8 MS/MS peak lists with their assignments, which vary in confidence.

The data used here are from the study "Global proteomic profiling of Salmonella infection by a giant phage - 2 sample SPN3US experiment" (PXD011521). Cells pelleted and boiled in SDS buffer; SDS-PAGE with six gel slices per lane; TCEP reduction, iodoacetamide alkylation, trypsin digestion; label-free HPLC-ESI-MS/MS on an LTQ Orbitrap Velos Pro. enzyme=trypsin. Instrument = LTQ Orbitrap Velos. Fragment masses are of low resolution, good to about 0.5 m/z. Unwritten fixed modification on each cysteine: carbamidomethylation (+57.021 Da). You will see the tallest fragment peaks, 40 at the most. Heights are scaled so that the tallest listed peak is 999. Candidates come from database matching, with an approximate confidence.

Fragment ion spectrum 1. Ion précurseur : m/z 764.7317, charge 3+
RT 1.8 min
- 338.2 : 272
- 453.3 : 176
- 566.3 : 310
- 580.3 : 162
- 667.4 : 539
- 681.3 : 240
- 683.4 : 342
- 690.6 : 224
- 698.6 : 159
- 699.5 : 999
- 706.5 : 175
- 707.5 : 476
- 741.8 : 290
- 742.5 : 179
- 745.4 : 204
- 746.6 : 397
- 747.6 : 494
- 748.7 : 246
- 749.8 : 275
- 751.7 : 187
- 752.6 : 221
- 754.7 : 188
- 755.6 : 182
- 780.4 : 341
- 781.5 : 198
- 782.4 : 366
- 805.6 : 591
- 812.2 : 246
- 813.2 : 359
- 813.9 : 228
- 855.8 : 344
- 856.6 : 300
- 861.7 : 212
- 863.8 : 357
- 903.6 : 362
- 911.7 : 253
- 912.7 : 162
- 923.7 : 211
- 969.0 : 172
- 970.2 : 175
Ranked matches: not identified

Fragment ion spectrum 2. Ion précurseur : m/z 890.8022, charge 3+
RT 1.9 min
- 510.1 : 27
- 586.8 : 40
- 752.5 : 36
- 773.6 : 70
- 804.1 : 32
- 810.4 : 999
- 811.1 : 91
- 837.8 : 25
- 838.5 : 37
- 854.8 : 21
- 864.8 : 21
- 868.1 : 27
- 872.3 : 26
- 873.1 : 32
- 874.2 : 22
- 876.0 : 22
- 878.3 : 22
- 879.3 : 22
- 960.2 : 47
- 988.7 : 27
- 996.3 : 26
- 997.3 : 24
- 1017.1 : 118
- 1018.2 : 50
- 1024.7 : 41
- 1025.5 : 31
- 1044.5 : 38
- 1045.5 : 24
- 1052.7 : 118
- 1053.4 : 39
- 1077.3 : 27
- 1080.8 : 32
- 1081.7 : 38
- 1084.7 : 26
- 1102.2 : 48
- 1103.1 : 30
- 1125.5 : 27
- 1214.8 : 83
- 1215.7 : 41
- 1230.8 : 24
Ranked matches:
1. (+26.02)-LAAEVLEMIEPYIKPGVTTGELDR	35%
Assigned peaks:
b7: 752.5
y14++: 773.6
y17++: 960.2
y18++: 1024.7
y10: 1044.5
y10 M+1: 1045.5
b10: 1125.5
y22++: 1230.8

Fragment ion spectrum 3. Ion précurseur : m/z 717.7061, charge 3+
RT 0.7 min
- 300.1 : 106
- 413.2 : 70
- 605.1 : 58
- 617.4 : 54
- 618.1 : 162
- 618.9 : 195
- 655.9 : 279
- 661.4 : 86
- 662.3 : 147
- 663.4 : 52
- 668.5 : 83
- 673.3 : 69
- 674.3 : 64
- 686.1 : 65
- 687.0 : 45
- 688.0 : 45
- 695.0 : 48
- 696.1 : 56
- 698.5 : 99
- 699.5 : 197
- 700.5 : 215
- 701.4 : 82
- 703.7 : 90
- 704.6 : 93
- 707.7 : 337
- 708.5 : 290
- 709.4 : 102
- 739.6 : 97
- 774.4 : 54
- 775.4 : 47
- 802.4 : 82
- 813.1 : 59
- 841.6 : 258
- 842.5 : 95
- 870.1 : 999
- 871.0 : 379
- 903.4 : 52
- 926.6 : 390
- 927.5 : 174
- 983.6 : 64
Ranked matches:
1. GEILGGM(+15.99)AAVEQPE(+14.02)KPAAQPK	20%
2. GEILGGM(+15.99)AAVE(+14.02)QPEKPAAQPK	20%
Assigned peaks, assuming the first:
b3: 300.1
b4: 413.2
y18+++: 618.1
y11++: 618.9
y19+++: 655.9
y12++: 668.5
y13-H2O++: 695.0
y13++: 703.7
y14++ or y7: 739.6
y15++: 813.1
y16++: 841.6
y17++: 870.1
y18++: 926.6

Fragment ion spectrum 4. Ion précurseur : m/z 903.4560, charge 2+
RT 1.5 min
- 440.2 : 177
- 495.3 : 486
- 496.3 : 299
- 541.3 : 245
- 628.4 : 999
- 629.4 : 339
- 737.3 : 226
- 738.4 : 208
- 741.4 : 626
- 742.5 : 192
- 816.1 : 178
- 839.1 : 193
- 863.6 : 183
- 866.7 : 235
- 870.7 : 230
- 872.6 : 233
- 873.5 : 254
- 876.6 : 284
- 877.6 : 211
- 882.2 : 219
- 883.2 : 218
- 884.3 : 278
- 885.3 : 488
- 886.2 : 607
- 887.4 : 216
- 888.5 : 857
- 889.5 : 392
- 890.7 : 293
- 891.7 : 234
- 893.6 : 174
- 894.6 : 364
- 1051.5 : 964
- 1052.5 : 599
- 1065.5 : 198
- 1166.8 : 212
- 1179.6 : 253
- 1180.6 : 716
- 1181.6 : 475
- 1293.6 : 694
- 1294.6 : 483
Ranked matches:
1. EGLNVLQ(+0.98)YFISTHGAR	98%
Mods: deamidation on Q7; Formula: C81H124N22O25; Error: -7.4 ppm; Bond coverage: 9 of 15
Assigned peaks:
y4: 440.2
b5-H2O: 495.3
y5: 541.3
y6: 628.4
y6 M+1: 629.4
b7-H2O: 737.3
y7: 741.4
y7 M+1: 742.5
y15++: 839.1
y8: 888.5
y8 M+1: 889.5
parent-H2O++: 894.6
y9: 1051.5
y9 M+1: 1052.5
b9: 1065.5
y10: 1180.6
y10 M+1: 1181.6
y11: 1293.6
y11 M+1: 1294.6

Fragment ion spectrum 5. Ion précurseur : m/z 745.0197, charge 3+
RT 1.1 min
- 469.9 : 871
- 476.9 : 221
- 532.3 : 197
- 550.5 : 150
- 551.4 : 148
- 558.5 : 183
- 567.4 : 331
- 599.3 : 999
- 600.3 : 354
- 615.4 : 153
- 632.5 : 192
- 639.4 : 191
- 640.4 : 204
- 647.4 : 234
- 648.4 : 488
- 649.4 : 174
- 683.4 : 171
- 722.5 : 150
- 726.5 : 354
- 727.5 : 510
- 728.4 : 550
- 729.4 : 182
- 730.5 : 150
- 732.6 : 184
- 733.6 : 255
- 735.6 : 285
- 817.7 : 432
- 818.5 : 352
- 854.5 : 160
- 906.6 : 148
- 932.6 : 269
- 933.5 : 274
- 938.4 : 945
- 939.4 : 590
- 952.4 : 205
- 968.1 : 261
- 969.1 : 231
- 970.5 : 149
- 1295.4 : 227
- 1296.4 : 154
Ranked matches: no peptide assigned

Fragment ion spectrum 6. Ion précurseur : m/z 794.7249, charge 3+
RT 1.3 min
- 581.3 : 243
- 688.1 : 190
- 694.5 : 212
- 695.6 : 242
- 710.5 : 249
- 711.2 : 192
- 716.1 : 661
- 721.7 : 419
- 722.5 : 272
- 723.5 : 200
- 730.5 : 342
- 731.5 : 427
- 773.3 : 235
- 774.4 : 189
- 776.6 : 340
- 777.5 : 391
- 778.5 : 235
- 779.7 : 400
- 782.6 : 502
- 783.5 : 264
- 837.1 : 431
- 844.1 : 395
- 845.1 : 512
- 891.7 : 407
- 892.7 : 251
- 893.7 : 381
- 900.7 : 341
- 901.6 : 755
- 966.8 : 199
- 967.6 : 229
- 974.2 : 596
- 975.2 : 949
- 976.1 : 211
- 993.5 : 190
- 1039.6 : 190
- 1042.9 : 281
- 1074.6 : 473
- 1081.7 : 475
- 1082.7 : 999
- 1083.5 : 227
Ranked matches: unidentified

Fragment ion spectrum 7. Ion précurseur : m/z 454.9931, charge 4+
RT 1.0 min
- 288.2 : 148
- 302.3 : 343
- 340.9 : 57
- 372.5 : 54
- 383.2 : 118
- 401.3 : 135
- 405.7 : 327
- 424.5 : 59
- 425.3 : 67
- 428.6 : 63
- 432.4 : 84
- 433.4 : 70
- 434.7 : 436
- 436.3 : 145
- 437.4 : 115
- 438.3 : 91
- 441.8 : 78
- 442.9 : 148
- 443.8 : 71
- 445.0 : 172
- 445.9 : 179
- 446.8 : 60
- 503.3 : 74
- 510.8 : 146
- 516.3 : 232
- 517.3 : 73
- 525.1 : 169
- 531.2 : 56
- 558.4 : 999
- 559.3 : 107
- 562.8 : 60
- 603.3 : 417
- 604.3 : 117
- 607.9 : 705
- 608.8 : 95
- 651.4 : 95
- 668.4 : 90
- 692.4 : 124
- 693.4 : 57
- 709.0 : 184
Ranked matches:
1. LIGHHIADEQ(+0.98)VSDILR	30%
Assigned peaks:
y2: 288.2
y5++: 302.3
y3: 401.3
b11+++: 405.7
b12+++: 434.7
y4: 516.3
y4 M+1: 517.3
b5 or b10++: 558.4
y5: 603.3
y5 M+1: 604.3
b11++: 607.9
b12++: 651.4
b13++: 709.0

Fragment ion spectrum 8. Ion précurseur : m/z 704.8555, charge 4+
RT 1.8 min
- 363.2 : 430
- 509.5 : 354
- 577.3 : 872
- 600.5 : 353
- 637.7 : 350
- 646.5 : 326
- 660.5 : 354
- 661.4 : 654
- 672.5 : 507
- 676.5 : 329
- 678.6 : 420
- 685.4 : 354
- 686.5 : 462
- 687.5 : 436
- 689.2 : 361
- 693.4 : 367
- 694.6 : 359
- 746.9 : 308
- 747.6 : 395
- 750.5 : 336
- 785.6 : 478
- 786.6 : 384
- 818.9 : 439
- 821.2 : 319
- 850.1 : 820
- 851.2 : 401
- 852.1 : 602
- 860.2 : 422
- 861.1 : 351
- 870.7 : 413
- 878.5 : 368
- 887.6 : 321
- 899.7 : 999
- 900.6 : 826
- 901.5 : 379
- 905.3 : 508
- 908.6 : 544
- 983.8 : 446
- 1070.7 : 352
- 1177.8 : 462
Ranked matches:
1. LAGINASHLSDYLVDEVLDNVDVSTR via the M+1 peak	85%
Mods: none; Formula: C121H195N33O44; Bond coverage: 10 of 25
Assigned peaks:
y3: 363.2
y5: 577.3
y6: 676.5
b13++: 678.6
b15++: 785.6
y22+++: 821.2
b16++: 850.1
b17++: 899.7
y8: 905.3
b20++: 1070.7
b22++: 1177.8